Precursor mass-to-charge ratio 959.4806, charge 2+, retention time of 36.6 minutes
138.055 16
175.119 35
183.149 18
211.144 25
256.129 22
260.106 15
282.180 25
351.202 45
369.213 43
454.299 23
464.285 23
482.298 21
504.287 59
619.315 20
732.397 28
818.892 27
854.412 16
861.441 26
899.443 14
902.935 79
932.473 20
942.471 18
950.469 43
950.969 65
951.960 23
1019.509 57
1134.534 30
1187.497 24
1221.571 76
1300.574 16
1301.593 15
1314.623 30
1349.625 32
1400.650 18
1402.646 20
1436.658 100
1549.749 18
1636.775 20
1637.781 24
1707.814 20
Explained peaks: {"y13": 1436.658, "y17++": 902.935, "y11": 1221.571, "prec-NH3++": 950.969, "y4": 504.287, "y9": 1019.509, "b4-H2O": 351.202, "prec-H2O++": 950.469, "b4": 369.213, "y1": 175.119, "y12": 1349.625, "y10": 1134.534, "y6": 732.397, "y15++": 818.892, "y7": 861.441, "b3": 282.180, "b2": 211.144, "y15 13C": 1637.781, "a5": 454.299, "b5-H2O": 464.285, "internal-PAS": 256.129, "b5": 482.298, "y5": 619.315, "y16": 1707.814, "y15": 1636.775, "y8": 932.473, "a2": 183.149, "y14": 1549.749, "y16++": 854.412, "b9": 899.443}
Leading candidate: LPASLSQSDSAELDSNKR (99%)
PTMs: none; Formula: C78H132N24O32; Monoisotopic mass: 1916.9439 Da; Error: +1.4 ppm; Explained intensity: 84%; Observed mass: 1916.947 Da

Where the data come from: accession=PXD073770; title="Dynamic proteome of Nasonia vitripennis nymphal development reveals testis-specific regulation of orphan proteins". The sample under study is from Nasonia vitripennis. Protease: trypsin. What were the spectra measured on? Q Exactive HF.